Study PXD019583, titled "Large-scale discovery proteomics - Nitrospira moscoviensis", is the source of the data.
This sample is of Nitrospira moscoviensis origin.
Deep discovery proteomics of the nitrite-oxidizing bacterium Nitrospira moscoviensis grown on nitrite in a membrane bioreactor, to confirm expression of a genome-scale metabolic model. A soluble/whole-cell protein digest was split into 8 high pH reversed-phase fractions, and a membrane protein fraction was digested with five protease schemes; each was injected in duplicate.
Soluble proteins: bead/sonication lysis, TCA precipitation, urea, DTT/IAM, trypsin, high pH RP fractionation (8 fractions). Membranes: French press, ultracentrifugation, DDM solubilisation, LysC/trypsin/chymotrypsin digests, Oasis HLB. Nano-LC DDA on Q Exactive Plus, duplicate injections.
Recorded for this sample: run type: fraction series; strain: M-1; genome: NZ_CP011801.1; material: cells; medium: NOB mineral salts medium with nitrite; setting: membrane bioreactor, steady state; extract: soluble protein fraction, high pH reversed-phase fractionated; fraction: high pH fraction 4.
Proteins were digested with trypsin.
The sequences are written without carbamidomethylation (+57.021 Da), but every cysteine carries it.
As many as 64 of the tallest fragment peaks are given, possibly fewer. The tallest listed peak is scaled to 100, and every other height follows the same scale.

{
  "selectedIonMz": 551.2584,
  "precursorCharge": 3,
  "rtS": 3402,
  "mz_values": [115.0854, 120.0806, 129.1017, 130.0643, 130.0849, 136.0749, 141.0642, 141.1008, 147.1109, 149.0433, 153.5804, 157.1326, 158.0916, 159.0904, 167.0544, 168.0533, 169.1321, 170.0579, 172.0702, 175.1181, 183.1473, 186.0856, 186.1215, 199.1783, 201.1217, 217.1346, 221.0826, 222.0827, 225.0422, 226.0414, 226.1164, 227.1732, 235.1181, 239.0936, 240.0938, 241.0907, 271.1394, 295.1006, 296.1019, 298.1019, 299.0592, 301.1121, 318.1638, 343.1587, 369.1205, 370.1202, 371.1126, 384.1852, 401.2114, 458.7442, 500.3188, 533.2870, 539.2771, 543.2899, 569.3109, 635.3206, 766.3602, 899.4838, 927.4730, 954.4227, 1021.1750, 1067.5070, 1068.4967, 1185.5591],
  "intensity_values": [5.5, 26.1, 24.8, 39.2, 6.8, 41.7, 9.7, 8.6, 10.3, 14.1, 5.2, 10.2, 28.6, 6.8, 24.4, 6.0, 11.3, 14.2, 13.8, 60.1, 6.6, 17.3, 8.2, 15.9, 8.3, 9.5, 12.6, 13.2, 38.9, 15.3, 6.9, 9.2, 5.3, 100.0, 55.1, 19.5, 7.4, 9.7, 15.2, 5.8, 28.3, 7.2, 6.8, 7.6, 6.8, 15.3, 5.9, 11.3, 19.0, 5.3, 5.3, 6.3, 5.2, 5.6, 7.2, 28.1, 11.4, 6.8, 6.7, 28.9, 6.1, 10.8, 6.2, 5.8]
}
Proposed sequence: NAEGNVLGMMPHPER, 99%
Modifications: none; Chemical formula: C68H110N22O22S2; Error: -4.4 ppm; Organism: Nitrospira moscoviensis; Precursor neutral mass: 1650.753 Da; Stretches of unproven order: N1-A2, E3-V6, G8-M9, P11-H12, P13-E14
Ions assigned: a2 158.0916; y1 175.1181; b2 186.0856; internal GNV 271.1394; b3-17 298.1019; internal EGN 301.1121; y5(2+) 318.1638; y3-17 384.1852; y3 401.2114; y5 635.3206; y6 766.3602; y8 954.4227; y9 1067.5070